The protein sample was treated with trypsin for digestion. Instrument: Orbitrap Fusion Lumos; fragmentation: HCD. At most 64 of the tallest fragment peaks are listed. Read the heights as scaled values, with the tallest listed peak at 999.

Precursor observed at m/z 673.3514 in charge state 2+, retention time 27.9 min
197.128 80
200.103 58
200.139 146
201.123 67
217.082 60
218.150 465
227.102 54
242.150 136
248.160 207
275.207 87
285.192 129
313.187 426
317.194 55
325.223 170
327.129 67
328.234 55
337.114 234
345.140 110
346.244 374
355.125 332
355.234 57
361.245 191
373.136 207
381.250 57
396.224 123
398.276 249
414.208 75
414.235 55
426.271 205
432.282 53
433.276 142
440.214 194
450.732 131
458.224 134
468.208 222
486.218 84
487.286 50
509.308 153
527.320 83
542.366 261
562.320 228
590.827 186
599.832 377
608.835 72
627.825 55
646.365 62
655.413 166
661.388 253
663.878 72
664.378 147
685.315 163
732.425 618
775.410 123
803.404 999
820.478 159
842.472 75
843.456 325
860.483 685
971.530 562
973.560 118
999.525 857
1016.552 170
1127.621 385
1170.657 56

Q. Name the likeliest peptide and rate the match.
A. (-17.03)-QSSSIQAVESAKK
Est. probability: 0.99

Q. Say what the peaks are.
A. y2 = 275.207; IQA internal = 313.187; y3-H2O = 328.234; a4 = 345.140; y3 = 346.244; b4-H2O = 355.125; b4 = 373.136; y4 = 433.276; a5 = 458.224; b5-H2O = 468.208; b5 = 486.218; y9 2+ = 487.286; y5 = 562.320; y12-H2O 2+ = 608.835; y6 = 661.388; b7 = 685.315; y7 = 732.425; y8-H2O = 842.472; y8-NH3 = 843.456; y8 = 860.483; y9 = 973.560

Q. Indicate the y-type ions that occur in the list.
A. y2, y3, y4, y5, y6, y7, y8 and y9.

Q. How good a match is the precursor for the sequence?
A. From the calculated m/z, 673.3515, an error of -0.2 ppm follows.

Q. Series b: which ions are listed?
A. b4, b5 and b7.